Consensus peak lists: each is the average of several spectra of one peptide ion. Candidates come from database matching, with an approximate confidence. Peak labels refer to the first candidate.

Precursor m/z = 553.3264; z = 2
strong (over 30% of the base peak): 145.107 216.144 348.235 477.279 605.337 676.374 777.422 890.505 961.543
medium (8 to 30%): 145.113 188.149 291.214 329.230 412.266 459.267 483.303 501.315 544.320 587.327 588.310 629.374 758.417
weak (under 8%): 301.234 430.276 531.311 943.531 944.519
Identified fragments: 145.107 = whole tag, 188.149 = a1+, 216.144 = b1+, 291.214 = y1+, 301.234 = a2+, 329.230 = b2+, 348.235 = y2+, 412.266 = b3-H2O+, 430.276 = b3+, 459.267 = y3-H2O+, 477.279 = y3+, 483.303 = b4-H2O+, 501.315 = b4+, 544.320 = precursor-H2O++, 587.327 = y4-H2O+, 588.310 = y4-NH3+, 605.337 = y4+, 629.374 = b5+, 676.374 = y5+, 758.417 = b6+, 777.422 = y6+, 890.505 = y7+
Leading candidate: (+144.10)-AITAQEGK(+144.10), 0.99
Molecular formula: C42[13C]6H84N12[15N]2O15 | Calculated monoisotopic mass: 1104.6383 Da | Matched intensity: 84% | Residues the ladder does not order: none

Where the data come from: The sample was obtained from Plasmodium falciparum. Ions fragmented via HCD.